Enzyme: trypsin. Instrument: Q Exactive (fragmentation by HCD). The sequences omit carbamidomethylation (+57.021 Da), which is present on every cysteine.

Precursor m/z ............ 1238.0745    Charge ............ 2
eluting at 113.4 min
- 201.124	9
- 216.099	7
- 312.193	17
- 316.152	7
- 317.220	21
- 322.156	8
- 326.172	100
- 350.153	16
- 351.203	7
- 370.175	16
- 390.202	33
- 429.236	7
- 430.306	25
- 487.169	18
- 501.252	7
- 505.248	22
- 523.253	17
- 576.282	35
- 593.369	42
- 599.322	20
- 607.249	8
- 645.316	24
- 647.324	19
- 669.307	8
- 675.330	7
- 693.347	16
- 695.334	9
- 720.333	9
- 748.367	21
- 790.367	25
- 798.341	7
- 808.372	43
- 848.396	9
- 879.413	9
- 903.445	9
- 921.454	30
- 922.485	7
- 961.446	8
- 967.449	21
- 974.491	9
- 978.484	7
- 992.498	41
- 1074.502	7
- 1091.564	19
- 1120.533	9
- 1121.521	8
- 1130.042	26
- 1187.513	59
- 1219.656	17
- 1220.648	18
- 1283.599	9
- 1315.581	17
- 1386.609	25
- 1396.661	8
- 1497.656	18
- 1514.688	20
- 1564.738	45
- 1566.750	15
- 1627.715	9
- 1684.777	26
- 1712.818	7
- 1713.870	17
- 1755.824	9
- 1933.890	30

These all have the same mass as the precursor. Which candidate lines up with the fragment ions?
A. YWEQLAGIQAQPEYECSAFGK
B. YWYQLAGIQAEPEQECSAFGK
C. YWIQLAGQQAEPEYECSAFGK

A: YWEQLAGIQAQPEYECSAFGK.

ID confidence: confident
Fragment matches:
y3+ 351.203
y6+ 669.307
y7+ 798.341
y10+ 1187.513
y11+ 1315.581
y12+ 1386.609
y13+ 1514.688
y14+ 1627.715
y15+ 1684.777
y16+ 1755.824
b2+ 350.153
b4+ 607.249
b5+ 720.333
b7+ 848.396
y13-NH3+ 1497.656
a2+ 322.156